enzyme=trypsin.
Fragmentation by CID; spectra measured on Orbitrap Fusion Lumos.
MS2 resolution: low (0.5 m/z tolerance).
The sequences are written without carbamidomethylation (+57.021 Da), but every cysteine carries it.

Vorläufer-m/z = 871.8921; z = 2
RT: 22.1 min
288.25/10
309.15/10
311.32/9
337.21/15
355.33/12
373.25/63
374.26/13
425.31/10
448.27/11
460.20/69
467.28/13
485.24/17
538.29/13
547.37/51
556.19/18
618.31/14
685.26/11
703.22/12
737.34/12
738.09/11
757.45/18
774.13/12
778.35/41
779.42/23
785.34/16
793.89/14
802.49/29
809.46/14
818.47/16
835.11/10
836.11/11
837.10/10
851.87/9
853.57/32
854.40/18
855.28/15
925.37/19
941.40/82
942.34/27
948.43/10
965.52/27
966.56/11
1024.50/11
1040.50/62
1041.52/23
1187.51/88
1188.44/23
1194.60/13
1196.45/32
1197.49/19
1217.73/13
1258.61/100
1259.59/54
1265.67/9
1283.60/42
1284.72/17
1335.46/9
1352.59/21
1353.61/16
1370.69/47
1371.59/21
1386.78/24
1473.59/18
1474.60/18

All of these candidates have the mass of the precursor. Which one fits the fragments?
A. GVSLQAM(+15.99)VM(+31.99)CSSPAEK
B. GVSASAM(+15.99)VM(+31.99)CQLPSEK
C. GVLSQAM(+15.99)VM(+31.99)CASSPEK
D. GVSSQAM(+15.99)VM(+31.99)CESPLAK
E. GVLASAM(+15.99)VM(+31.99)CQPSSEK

Answer: C
b and y ions that find a matching peak: 13 for A, 4 for B, 21 for C, 2 for D and 6 for E.

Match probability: 0.90
Marked peaks: {"y3": 373.25, "y3+i": 374.26, "y4": 460.20, "b5-18": 467.28, "b5": 485.24, "b6-18": 538.29, "y5": 547.37, "y6": 618.31, "y13^2": 737.34, "y7": 778.35, "y7+i": 779.42, "y14^2": 793.89, "b8": 802.49, "y8": 941.40, "y8+i": 942.34, "b9-17": 948.43, "b9": 965.52, "b9+i": 966.56, "y9": 1040.50, "y9+i": 1041.52, "y10": 1187.51, "y10+i": 1188.44, "b11": 1196.45, "b11+i": 1197.49, "y11": 1258.61, "y11+i": 1259.59, "b12-18": 1265.67, "b12": 1283.60, "b12+i": 1284.72, "b13-18": 1352.59, "b13": 1370.69, "b13+i": 1371.59, "y12": 1386.78, "y13": 1473.59, "y13+i": 1474.60}